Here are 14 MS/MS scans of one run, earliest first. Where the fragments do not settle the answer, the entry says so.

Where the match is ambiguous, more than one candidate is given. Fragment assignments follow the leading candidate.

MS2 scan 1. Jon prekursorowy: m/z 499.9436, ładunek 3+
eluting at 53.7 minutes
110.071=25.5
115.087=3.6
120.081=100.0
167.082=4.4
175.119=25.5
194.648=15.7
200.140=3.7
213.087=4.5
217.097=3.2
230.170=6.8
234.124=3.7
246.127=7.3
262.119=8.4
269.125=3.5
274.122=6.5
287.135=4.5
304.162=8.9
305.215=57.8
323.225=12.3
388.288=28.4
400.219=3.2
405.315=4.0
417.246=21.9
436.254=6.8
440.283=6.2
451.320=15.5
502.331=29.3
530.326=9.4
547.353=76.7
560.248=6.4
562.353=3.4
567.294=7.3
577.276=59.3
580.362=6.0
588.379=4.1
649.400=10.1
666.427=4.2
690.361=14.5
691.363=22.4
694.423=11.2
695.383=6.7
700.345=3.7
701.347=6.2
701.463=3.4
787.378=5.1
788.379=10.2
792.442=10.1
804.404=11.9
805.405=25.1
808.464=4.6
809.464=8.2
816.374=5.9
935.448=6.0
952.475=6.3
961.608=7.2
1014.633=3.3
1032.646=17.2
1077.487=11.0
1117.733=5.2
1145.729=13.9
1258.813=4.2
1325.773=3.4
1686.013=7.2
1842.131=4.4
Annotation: imm F = 120.081; y1 = 175.119; int NF-CO = 234.124; int IC(cam)-CO = 246.127; int NF = 262.119; int IC(cam) = 274.122; y2-NH3 = 287.135; y2 = 304.162; whole tag = 305.215; y3-NH3 = 400.219; a1 = 405.315; y3 = 417.246; b2-NH3 = 530.326; b2 = 547.353; y4-NH3 = 560.248; y4 = 577.276; a3 = 666.427; y5 = 690.361; b3 = 694.423; y6-NH3 = 787.378; y6 = 804.404; b4 = 808.464
Candidates, best first:
- K(tmtpro)NFNIC(cam)LER: 0.98
Modifications: a TMTpro tag on K1 and carbamidomethylation on C6
Explained intensity: 54%
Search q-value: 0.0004
Protein match: Rabphilin-3A (Rph3a, P47709)
Order taken from the database: K1-N2

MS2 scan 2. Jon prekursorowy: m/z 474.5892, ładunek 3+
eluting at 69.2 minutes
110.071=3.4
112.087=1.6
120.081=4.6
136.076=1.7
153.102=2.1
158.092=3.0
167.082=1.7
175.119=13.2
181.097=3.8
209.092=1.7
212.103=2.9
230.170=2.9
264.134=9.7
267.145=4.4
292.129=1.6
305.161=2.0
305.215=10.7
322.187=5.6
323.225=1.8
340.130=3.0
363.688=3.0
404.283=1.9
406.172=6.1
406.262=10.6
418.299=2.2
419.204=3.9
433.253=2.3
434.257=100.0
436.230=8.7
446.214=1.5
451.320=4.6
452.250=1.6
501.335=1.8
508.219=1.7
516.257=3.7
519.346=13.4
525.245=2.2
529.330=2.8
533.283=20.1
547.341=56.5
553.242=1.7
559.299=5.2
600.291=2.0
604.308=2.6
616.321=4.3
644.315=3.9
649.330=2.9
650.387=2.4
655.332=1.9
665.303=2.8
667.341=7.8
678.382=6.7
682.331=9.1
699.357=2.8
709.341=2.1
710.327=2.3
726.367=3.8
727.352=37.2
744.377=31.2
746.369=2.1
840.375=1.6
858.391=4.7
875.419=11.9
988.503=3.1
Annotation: imm R-NH3 = 112.087; imm F = 120.081; int T(-h2o)P-CO = 153.102; y1-NH3 = 158.092; y1 = 175.119; int T(-h2o)P = 181.097; int QT(-h2o) = 212.103; y4^2 = 267.145; y2-NH3 = 305.161; whole tag = 305.215; y2 = 322.187; y6-H2O^2 = 363.688; a1 = 406.262; y3-NH3 = 419.204; b1 = 434.257; y3 = 436.230; y4-NH3 = 516.257; a2 = 519.346; b2-H2O = 529.330; y4 = 533.283; b2 = 547.341; y5 = 616.321; a3 = 650.387; b3 = 678.382; y6-H2O = 726.367; y6-NH3 = 727.352; y6 = 744.377; y7-NH3 = 858.391; y7 = 875.419; y8 = 988.503
Candidates, best first:
- (tmtpro)-ELMQT(-h2o)PNFR: 0.90
Modifications: a TMTpro tag on the N-terminus and dehydration on T5
Explained intensity: 79%
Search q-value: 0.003
Protein match: Glycerol-3-phosphate dehydrogenase [NAD(+)], cytoplasmic (Gpd1, O35077)
Order taken from the database: none

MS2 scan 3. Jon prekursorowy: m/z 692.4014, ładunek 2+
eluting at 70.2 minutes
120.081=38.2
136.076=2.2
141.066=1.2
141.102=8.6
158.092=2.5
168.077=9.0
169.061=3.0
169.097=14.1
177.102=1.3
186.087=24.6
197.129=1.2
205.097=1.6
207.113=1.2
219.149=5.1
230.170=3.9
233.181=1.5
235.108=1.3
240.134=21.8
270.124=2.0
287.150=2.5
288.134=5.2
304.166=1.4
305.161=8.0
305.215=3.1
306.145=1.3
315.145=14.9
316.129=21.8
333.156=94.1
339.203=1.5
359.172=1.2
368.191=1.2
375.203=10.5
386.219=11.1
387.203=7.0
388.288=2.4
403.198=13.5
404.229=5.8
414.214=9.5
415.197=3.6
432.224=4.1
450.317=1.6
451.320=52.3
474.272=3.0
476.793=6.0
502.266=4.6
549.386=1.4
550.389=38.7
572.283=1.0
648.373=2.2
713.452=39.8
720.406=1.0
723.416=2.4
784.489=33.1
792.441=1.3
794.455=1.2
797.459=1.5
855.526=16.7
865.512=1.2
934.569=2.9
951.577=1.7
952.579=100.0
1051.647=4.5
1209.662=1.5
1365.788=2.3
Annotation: imm F = 120.081; imm Y = 136.076; int PA-CO = 141.102; a2 = 158.092; b2-H2O = 168.077; b2-NH3 = 169.061; int PA = 169.097; int GF-CO = 177.102; b2 = 186.087; int VP = 197.129; int GF = 205.097; int AY-CO = 207.113; int AY = 235.108; int PAA = 240.134; int GFV = 304.166; a3 = 305.161; whole tag = 305.215; int AAY = 306.145; b3-H2O = 315.145; b3-NH3 = 316.129; b3 = 333.156; int VPAA = 339.203; int PAAY = 403.198; a4 = 404.229; b4-H2O = 414.214; b4-NH3 = 415.197; b4 = 432.224; y1 = 451.320; y6^2 = 476.793; int PAAYV = 502.266; y2 = 550.389; y3 = 713.452; y4 = 784.489; y5 = 855.526; y6 = 952.579; y7 = 1051.647
Candidates, best first:
- QGFVPAAYVK(tmtpro): 0.99
Modifications: a TMTpro tag on K10
Explained intensity: 88%
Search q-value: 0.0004
Order taken from the database: Q1-G2

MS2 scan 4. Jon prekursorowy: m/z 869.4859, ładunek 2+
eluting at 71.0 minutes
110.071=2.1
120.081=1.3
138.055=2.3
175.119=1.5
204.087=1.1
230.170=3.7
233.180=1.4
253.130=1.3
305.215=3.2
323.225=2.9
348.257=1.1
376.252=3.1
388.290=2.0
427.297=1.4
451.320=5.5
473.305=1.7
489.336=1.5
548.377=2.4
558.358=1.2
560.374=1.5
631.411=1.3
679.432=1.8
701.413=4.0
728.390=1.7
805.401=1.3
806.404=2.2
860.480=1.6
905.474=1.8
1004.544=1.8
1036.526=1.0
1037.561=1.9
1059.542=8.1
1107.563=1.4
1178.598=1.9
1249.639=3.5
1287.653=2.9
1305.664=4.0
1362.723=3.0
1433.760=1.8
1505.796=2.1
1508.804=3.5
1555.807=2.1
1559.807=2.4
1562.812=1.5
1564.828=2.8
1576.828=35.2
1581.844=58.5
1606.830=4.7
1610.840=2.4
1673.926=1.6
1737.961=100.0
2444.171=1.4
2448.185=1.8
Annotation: whole tag = 305.215; a1 = 348.257; b1 = 376.252; y1 = 451.320; b2 = 489.336; b3 = 560.374; b4 = 631.411; y3 = 679.432; parent-H2O^2 = 860.480; y6 = 1036.526; b8 = 1059.542; y7 = 1107.563; y8 = 1178.598; y9 = 1249.639; b10 = 1287.653; y10 = 1362.723; parent = 1737.961
Candidates, best first:
- (tmtpro)-ALAAAGYDVEK(tmtpro) + a sodium ion in place of a proton (+21.982 Da) (site open): 0.40

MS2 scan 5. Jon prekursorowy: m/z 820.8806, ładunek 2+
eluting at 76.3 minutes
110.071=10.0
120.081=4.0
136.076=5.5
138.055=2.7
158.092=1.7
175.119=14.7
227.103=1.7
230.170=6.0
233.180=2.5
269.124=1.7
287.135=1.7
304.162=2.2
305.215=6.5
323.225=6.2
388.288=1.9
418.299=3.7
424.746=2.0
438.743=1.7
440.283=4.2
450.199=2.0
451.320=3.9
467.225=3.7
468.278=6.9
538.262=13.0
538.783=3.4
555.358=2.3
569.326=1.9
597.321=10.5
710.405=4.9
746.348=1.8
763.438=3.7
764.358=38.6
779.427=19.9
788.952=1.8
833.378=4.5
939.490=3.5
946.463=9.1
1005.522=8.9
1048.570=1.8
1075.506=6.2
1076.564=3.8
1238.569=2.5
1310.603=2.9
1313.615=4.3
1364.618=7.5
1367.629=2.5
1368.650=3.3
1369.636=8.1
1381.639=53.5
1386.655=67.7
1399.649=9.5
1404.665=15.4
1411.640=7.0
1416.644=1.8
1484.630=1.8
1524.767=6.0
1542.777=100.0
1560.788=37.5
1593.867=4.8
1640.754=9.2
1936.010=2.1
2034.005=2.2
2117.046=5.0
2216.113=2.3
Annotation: no ion series assigned
Candidates, best first: no reliable match

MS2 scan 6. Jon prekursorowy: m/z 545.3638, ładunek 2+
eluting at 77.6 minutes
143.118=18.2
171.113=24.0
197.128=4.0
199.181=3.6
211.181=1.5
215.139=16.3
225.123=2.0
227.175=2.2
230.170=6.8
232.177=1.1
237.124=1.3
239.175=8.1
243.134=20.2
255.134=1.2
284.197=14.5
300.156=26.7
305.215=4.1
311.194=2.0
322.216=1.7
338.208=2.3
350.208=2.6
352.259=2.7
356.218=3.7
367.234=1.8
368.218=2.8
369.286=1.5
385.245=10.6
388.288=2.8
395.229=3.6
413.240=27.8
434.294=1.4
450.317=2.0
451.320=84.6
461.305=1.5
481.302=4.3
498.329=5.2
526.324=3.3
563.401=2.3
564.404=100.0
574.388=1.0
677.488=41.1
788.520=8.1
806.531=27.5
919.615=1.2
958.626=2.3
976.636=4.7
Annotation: a2 = 143.118; b2 = 171.113; int II-CO = 199.181; int IE-CO = 215.139; int IE-H2O = 225.123; int II = 227.175; int IE = 243.134; b3 = 284.197; int GIE = 300.156; whole tag = 305.215; int IEI-H2O = 338.208; int IEI = 356.218; a4 = 385.245; b4-H2O = 395.229; b4 = 413.240; y1-NH3 = 434.294; y1 = 451.320; a5 = 498.329; b5 = 526.324; y2 = 564.404; y3 = 677.488; y4-H2O = 788.520; y4 = 806.531; y5 = 919.615; y6-H2O = 958.626; y6 = 976.636
Candidates, best first:
- IGIEIIK(tmtpro): 0.99
Modifications: a TMTpro tag on K7
Explained intensity: 90%
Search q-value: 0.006
Order taken from the database: none

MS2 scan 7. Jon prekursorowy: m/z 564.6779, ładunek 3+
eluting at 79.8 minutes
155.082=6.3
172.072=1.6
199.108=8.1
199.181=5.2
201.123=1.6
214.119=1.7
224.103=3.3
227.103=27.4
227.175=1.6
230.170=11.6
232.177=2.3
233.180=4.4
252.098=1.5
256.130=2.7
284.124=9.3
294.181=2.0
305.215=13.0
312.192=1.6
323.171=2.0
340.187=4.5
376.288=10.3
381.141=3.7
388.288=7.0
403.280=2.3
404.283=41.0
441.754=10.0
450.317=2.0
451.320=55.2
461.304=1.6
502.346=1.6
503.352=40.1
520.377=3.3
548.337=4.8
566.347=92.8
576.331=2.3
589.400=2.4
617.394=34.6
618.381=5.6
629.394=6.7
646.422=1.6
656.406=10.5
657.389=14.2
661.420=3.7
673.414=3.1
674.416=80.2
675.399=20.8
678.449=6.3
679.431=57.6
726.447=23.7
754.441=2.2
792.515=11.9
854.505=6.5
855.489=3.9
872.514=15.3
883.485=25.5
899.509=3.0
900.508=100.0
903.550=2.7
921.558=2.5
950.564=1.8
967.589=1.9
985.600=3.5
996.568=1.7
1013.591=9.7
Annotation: int GP = 155.082; int NG = 172.072; int PE-CO = 199.108; int IL-CO = 199.181; int VN = 214.119; int PE = 227.103; int IL = 227.175; int GPE = 284.124; whole tag = 305.215; int PEI = 340.187; a1 = 376.288; b1 = 404.283; y1 = 451.320; b2 = 503.352; y2-H2O = 548.337; y2 = 566.347; a3 = 589.400; b3 = 617.394; a4 = 646.422; b4-H2O = 656.406; b4-NH3 = 657.389; y3-H2O = 661.420; b4 = 674.416; y3 = 679.431; b5-NH3 = 754.441; y4 = 792.515; a6 = 872.514; b6-NH3 = 883.485; b6 = 900.508; y5-H2O = 903.550; y5 = 921.558; a7 = 985.600; b7-NH3 = 996.568; b7 = 1013.591
Candidates, best first:
- (tmtpro)-VVNGPEILN(deam)K(tmtpro): 0.99
Modifications: a TMTpro tag on the N-terminus, deamidation on N9 and a TMTpro tag on K10
Explained intensity: 82%
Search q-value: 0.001
Protein match: Vesicle-fusing ATPase (Nsf, Q9QUL6)
Order taken from the database: none

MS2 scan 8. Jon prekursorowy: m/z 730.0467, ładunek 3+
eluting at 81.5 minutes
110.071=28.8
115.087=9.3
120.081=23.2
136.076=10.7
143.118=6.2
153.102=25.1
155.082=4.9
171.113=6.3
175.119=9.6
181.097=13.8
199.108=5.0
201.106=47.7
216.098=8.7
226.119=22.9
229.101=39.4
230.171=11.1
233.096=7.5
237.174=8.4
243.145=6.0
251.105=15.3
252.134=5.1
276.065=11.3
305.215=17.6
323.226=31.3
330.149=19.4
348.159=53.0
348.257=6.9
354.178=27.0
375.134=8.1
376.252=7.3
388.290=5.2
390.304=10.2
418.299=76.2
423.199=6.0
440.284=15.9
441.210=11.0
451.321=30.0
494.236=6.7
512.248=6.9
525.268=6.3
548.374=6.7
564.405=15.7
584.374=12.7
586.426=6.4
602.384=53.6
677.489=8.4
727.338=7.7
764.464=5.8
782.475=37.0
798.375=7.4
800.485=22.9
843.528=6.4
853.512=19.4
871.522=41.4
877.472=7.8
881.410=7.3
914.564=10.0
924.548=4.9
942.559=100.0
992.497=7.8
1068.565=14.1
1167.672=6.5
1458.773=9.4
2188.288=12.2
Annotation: int PT-CO = 171.113; int PT-H2O = 181.097; int PT = 199.108; int PM-CO = 201.106; int QS = 216.098; int PQ = 226.119; int PM = 229.101; y2-H2O = 233.096; y2 = 251.105; whole tag = 305.215; y3-H2O = 330.149; y3 = 348.159; int PQQ = 354.178; a1 = 390.304; b1 = 418.299; int PQQS = 441.210; int PQQSA = 512.248; int PSPTAA = 525.268; b3-H2O = 584.374; b3 = 602.384; b5-H2O = 782.475; b5 = 800.485; a6 = 843.528; b6-H2O = 853.512; b6 = 871.522; a7 = 914.564; b7-H2O = 924.548; b7 = 942.559; b9 = 1167.672
Candidates, best first:
- (tmtpro)-LPSPTAAPQQSASQATPMT: 0.90
Modifications: a TMTpro tag on the N-terminus
Explained intensity: 64%
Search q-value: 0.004
Protein match: Synapsin-1 (Syn1, P09951)
Order taken from the database: P2-S3, P4-T5, P8-Q9, Q10-T16, M18-T19

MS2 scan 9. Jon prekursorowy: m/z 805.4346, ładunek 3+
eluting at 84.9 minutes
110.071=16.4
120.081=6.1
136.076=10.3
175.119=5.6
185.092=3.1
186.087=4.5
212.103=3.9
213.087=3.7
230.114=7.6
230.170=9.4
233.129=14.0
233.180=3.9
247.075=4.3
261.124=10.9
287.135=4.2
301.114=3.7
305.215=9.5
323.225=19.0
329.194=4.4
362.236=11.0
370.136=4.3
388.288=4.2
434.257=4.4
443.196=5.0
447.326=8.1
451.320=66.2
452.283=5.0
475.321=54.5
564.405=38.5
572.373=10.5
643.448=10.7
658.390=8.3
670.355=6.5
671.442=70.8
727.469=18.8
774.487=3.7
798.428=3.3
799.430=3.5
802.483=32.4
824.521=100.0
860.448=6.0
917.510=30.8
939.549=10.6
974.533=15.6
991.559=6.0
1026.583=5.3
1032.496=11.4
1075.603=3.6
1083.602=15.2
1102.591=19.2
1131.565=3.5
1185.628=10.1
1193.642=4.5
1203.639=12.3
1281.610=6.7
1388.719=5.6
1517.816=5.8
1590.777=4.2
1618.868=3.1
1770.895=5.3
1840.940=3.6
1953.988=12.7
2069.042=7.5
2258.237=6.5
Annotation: imm Y = 136.076; int DP-CO = 185.092; int GQ = 186.087; int QT-H2O = 212.103; int DP = 213.087; int QT = 230.114; int PY-CO = 233.129; int MD = 247.075; int PY = 261.124; int GQT = 287.135; int DGQ = 301.114; whole tag = 305.215; b1 = 362.236; int PVMD = 443.196; a2 = 447.326; y1 = 451.320; b2 = 475.321; y2 = 564.405; b3 = 572.373; a4 = 643.448; b4 = 671.442; y3 = 727.469; a5 = 774.487; parent-H2O^3 = 799.430; b5 = 802.483; y4 = 824.521; b6 = 917.510; y5 = 939.549; b7 = 974.533; y6 = 1026.583; y7 = 1083.602; b8 = 1102.591; b9-H2O = 1185.628; y8-H2O = 1193.642; b9 = 1203.639; b11 = 1388.719; b13 = 1590.777
Candidates, best first:
- (tmtpro)-GLPVMDGQTQGSDPYIK(tmtpro): 0.99
Modifications: a TMTpro tag on the N-terminus and a TMTpro tag on K17
Explained intensity: 78%
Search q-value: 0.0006
Protein match: Synaptotagmin-11 (Syt11, O08835)
Order taken from the database: none

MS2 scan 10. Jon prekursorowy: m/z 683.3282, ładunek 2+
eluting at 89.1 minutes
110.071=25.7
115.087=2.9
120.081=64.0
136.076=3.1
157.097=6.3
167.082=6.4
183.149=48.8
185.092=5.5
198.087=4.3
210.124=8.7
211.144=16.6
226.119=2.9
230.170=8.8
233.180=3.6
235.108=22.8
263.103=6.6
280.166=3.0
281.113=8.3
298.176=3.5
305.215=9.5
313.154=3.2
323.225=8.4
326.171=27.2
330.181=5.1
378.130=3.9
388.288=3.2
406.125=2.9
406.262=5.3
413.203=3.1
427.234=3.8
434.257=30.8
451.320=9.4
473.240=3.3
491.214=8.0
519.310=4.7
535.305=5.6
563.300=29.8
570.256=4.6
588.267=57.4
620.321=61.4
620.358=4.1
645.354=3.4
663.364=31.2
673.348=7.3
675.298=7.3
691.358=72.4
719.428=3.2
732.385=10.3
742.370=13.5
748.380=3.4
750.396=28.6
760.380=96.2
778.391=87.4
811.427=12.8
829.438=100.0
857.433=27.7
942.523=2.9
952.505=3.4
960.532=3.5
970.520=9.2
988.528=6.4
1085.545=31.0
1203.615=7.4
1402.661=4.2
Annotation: imm F = 120.081; int SP-CO = 157.097; int SP-H2O = 167.082; int PL-CO = 183.149; int SP = 185.092; int PL = 211.144; y2-H2O = 263.103; int SPL-H2O = 280.166; y2 = 281.113; int SPL = 298.176; whole tag = 305.215; y3 = 378.130; a1 = 406.262; b1 = 434.257; y4 = 491.214; a2 = 535.305; b2 = 563.300; y5-H2O = 570.256; y5 = 588.267; b3 = 620.321; a4 = 663.364; b4-H2O = 673.348; y6 = 675.298; b4 = 691.358; a5 = 750.396; b5-H2O = 760.380; b5 = 778.391; b6-H2O = 857.433; a7 = 960.532; b7-H2O = 970.520; b7 = 988.528; b8 = 1085.545
Candidates, best first:
- (tmtpro)-EEGASPLD(-h2o)FD: 0.85
Modifications: a TMTpro tag on the N-terminus and dehydration on D8
Explained intensity: 71%
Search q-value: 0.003
Protein match: Vesicle-fusing ATPase (Nsf, Q9QUL6)
Order taken from the database: F9-D10

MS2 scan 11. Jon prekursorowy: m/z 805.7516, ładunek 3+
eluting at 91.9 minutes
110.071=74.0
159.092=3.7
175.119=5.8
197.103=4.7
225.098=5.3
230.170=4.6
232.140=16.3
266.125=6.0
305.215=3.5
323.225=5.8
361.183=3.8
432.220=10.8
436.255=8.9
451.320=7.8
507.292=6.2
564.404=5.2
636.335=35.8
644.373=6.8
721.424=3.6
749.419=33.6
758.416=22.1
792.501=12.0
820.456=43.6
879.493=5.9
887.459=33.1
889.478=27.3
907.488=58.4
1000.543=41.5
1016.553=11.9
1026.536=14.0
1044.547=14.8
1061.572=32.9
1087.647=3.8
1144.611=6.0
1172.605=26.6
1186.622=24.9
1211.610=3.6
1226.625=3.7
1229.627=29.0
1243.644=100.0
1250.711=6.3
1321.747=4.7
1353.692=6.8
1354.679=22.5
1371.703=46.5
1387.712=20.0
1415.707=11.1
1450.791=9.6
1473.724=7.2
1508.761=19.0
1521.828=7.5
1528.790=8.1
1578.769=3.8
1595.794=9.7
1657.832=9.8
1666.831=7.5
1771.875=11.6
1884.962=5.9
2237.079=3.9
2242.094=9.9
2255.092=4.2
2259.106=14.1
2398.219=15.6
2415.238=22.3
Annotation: imm H = 110.071; imm W = 159.092; y1 = 175.119; int SH-CO = 197.103; int SH = 225.098; y2 = 232.140; int HQ = 266.125; whole tag = 305.215; y3 = 361.183; y4 = 432.220; b1 = 436.255; b2 = 507.292; b3 = 636.335; y6 = 644.373; a4 = 721.424; b4 = 749.419; y7 = 758.416; b5 = 820.456; a6 = 879.493; y8 = 887.459; b6-H2O = 889.478; b6 = 907.488; y9 = 1000.543; a7 = 1016.553; b7-H2O = 1026.536; b7 = 1044.547; a8 = 1144.611; b8 = 1172.605; y10 = 1186.622; b9-H2O = 1211.610; y11-NH3 = 1226.625; b9 = 1229.627; y11 = 1243.644; y12-H2O = 1353.692; y12-NH3 = 1354.679; y12 = 1371.703; a10 = 1387.712; b10 = 1415.707; y13 = 1508.761; b11 = 1528.790; y14-NH3 = 1578.769; y14 = 1595.794; b12 = 1657.832; y15 = 1666.831; b13 = 1771.875; b14 = 1884.962; parent = 2415.238
Candidates, best first:
- (tmtpro)-MAELASHQGWLENIVAEGR: 0.99
Modifications: a TMTpro tag on the N-terminus
Explained intensity: 85%
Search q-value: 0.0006
Order taken from the database: none

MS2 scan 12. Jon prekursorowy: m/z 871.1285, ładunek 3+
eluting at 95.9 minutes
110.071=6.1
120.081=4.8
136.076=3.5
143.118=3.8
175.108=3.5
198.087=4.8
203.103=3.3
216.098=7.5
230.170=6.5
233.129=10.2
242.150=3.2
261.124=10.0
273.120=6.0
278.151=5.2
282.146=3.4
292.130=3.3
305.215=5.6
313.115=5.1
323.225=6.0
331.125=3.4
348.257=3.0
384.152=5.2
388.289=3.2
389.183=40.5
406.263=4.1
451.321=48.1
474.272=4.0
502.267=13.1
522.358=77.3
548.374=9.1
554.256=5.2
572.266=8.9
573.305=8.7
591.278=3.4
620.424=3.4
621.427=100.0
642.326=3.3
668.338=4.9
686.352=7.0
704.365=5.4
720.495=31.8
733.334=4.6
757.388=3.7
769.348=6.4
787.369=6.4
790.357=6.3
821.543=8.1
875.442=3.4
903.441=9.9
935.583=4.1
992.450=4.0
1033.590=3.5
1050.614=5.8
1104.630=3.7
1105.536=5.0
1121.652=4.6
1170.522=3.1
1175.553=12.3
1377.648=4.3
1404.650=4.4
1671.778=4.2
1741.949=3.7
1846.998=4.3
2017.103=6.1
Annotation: imm Y = 136.076; a2 = 175.108; int SQ-H2O = 198.087; b2 = 203.103; int SQ = 216.098; int PY-CO = 233.129; int QI = 242.150; int PY = 261.124; int SQG = 273.120; b3-H2O = 282.146; int YQ = 292.130; whole tag = 305.215; int DNT-H2O = 313.115; int DNT = 331.125; int PYQ = 389.183; y1 = 451.321; int PYQI = 502.267; y2 = 522.358; int PYQIA = 573.305; b5 = 591.278; y3 = 621.427; b6-H2O = 686.352; b6 = 704.365; y4 = 720.495; int PYQIAC(cam) = 733.334; b7-H2O = 757.388; y5 = 821.543; y6 = 935.583; b9 = 992.450; y7-NH3 = 1033.590; y7 = 1050.614; y8-NH3 = 1104.630; b10 = 1105.536; y8 = 1121.652; b11-NH3 = 1175.553; b13 = 1377.648
Candidates, best first:
- TTPYQIAC(cam)GISQGLADNTVVAK(tmtpro): 0.99
Modifications: carbamidomethylation on C8 and a TMTpro tag on K22
Explained intensity: 77%
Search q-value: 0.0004
Protein match: Threonine--tRNA ligase 1, cytoplasmic (Tars1, Q5XHY5)
Order taken from the database: P3-Q5, A7-G9, S11-G13

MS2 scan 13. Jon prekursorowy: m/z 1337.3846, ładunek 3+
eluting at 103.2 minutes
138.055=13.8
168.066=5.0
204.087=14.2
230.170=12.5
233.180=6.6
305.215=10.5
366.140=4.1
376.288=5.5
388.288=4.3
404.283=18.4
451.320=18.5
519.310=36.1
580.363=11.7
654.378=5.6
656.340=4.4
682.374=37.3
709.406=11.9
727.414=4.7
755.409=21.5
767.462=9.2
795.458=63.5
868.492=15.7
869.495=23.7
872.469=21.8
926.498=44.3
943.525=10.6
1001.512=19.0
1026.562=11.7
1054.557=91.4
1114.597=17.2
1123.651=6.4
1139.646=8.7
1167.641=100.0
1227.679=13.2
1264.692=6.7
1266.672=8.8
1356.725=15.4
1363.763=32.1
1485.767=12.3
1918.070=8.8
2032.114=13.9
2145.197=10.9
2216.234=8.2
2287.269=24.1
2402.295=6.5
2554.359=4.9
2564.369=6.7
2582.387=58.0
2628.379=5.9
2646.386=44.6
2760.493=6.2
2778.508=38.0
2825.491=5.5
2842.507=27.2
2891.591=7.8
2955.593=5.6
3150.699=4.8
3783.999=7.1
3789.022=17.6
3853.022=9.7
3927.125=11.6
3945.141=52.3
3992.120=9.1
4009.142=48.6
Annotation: whole tag = 305.215; a1 = 376.288; b1 = 404.283; y1 = 451.320; b2 = 519.310; y2 = 580.363; a3 = 654.378; b3 = 682.374; y3 = 709.406; a4 = 767.462; b4 = 795.458; y4 = 872.469; b5 = 926.498; y5 = 1001.512; a6 = 1026.562; b6 = 1054.557; y6 = 1114.597; a7 = 1139.646; b7 = 1167.641; y7 = 1227.679; b8 = 1264.692; y8 = 1356.725; b9 = 1363.763; y9 = 1485.767; y10 = 1918.070; y11 = 2032.114; y12 = 2145.197; y13 = 2216.234; y14 = 2287.269; y15 = 2402.295; y17-CH4SO = 2582.387; y17-H2O = 2628.379; y17 = 2646.386; y19-CH4SO = 2778.508; y19-NH3 = 2825.491; y19 = 2842.507; y20-CH4SO = 2891.591; y20 = 2955.593; y22-CH4SO = 3150.699; parent = 4009.142
Candidates, best first:
- (tmtpro)-VDYIMQLPVPM(ox)DAALNK(tmtpro)EELLEYEEK(tmtpro) selected as M+1: 0.60
- (tmtpro)-VDYIMQLPVP(ox)MDAALNK(tmtpro)EELLEYEEK(tmtpro) selected as M+1: 0.35
The site of the modification is ambiguous.
Protein match: Ubiquitin carboxyl-terminal hydrolase (Usp5, A6ILL7)

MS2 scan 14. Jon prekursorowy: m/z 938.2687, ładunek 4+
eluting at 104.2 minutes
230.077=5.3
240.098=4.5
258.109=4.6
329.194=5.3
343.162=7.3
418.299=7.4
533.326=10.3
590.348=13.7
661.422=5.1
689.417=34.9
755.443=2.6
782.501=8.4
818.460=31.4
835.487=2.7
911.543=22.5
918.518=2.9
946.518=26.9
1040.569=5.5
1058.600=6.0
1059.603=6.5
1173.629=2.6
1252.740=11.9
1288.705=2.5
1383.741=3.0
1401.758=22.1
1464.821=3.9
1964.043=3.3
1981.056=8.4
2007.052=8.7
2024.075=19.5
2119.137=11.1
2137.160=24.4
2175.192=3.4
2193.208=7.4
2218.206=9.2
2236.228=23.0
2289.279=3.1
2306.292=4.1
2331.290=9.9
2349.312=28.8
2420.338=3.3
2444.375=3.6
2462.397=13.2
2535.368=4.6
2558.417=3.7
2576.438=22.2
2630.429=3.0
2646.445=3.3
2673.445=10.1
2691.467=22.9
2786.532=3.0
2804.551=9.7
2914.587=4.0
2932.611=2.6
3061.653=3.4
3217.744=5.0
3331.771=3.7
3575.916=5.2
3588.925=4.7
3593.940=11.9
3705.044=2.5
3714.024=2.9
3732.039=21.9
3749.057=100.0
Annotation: int NN(deam) = 230.077; int EQ-H2O = 240.098; int EQ = 258.109; y3 = 329.194; int LNN(deam) = 343.162; b1 = 418.299; b2 = 533.326; b3 = 590.348; a4 = 661.422; b4 = 689.417; y7 = 782.501; b5 = 818.460; y8 = 911.543; y16^2 = 918.518; b6 = 946.518; b7 = 1059.603; y11 = 1252.740; b10-H2O = 1383.741; b10 = 1401.758; y13 = 1464.821; y18-NH3 = 2007.052; y18 = 2024.075; y19-H2O = 2119.137; y19 = 2137.160; y20-H2O = 2218.206; y20 = 2236.228; y21-H2O = 2331.290; y21 = 2349.312; y22-H2O = 2444.375; y22 = 2462.397; y24-H2O = 2673.445; y24 = 2691.467; y25-H2O = 2786.532; y25 = 2804.551; y26-H2O = 2914.587; y26 = 2932.611; y27 = 3061.653; y29 = 3217.744
Candidates, best first:
- (tmtpro)-IDGVEQLNN(deam)ILVIGMTNRPDLIDEALLRPGR: 0.55
- (tmtpro)-IDGVEQLN(deam)NILVIGMTNRPDLIDEALLRPGR: 0.40
The site of the modification is ambiguous.

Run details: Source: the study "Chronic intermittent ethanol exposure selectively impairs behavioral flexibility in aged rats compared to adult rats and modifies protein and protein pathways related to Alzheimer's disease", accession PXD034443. The sample derives from Rattus norvegicus. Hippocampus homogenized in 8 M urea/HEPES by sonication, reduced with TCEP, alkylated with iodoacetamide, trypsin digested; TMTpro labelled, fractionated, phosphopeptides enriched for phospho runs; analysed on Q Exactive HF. The sample: material: hippocampus; time: young adult (8 weeks old at start); tmt mix: ethanol gavage and water gavage rats; fraction: 3. Proteolytic enzyme: trypsin. Which instrument? Q Exactive HF.